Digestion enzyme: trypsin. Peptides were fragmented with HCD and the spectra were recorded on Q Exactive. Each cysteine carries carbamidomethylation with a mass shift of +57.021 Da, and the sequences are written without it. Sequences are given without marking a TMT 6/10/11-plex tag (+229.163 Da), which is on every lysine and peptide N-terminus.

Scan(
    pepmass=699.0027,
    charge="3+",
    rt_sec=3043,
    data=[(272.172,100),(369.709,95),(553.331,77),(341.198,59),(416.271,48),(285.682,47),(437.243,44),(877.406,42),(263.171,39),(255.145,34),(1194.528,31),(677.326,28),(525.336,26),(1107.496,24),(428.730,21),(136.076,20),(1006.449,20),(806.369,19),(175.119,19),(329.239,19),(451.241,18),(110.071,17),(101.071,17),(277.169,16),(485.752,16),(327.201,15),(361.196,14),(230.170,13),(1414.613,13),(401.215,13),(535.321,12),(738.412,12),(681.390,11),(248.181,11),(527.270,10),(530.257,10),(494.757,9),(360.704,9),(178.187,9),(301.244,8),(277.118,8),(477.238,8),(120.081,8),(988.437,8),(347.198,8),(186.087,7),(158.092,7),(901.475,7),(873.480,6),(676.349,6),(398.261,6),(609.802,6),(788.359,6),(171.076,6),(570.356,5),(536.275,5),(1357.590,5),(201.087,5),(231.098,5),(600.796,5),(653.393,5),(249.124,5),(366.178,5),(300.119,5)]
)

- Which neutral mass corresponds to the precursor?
  2093.986 Da, obtained as 3 × (m/z − 1.00728).

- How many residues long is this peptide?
  Peptide length = 16 residues.

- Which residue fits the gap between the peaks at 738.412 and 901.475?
  Spacing 163.063 -> tyrosine (Y), residue mass 163.063.

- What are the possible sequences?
  VSHQGYSTEAEFEEPR
P(correct): 99%

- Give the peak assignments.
  101.071 Imm-Q; 110.071 Imm-H; 120.081 Imm-F; 136.076 Imm-Y; 158.092 y1-NH3; 175.119 y1; 186.087 int. QG; 201.087 int. EA; 230.170 tag ion; 231.098 int. TE; 249.124 int. EF-CO; 255.145 y2-NH3; 272.172 y2; 277.118 int. EF; 277.169 b3²⁺; 301.244 a1; 329.239 b1; 341.198 b4²⁺; 360.704 b5-H2O²⁺; 361.196 b5-NH3²⁺; 369.709 b5²⁺; 398.261 b2-H2O; 401.215 y3; 416.271 b2; 451.241 b6²⁺; 485.752 b7-H2O²⁺; 494.757 b7²⁺; 525.336 a3; 530.257 y4; 535.321 b3-H2O; 536.275 b8-H2O²⁺; 553.331 b3; 600.796 b9-H2O²⁺; 609.802 b9²⁺; 653.393 a4; 677.326 y5; 681.390 b4; 738.412 b5; 788.359 y6-H2O; 806.369 y6; 873.480 a6; 877.406 y7; 901.475 b6; 988.437 y8-H2O; 1006.449 y8; 1107.496 y9; 1194.528 y10; 1357.590 y11; 1414.613 y12

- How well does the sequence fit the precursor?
  We calculate m/z 699.0025, so the error is +0.3 ppm.

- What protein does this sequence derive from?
  Alpha-2-macroglobulin receptor-associated protein (LRPAP1, P30533), residues 241 to 256.

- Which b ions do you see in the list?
  b1, b2, b3, b4, b5, b6, b7 and b9.

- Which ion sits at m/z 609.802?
  The peak at m/z 609.802 is b9²⁺: the first 9 residues (VSHQGYSTE), charge 2+.